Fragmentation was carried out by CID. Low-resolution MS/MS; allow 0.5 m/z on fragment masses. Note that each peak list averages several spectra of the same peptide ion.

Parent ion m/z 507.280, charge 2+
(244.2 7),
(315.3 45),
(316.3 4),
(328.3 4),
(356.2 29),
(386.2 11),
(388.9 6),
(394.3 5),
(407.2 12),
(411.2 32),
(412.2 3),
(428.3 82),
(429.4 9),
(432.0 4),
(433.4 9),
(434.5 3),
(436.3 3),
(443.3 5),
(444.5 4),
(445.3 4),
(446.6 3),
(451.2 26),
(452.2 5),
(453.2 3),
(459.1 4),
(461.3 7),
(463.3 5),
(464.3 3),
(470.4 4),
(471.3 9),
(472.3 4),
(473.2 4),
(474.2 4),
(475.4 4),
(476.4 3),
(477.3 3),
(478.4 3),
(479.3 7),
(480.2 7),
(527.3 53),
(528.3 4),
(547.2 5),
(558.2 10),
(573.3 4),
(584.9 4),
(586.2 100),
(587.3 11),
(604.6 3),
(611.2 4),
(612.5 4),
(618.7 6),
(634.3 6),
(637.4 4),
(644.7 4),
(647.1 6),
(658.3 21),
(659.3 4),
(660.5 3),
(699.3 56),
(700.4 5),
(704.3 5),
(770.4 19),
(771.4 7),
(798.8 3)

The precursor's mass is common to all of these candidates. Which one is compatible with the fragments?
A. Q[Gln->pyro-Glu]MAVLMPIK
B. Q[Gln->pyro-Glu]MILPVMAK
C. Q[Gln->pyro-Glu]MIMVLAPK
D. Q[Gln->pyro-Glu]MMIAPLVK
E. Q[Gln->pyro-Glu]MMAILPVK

Result: C, Q[Gln->pyro-Glu]MIMVLAPK.

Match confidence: confident
Fragment assignments:
586.2  b5
428.3  y4
699.3  b6
527.3  y5
315.3  y3
356.2  b3
658.3  y6
770.4  b7
587.3  b5 M+1
386.2  y7(2+)
558.2  a5
429.4  y4 M+1
244.2  y2
700.4  b6 M+1
528.3  y5 M+1
659.3  y6 M+1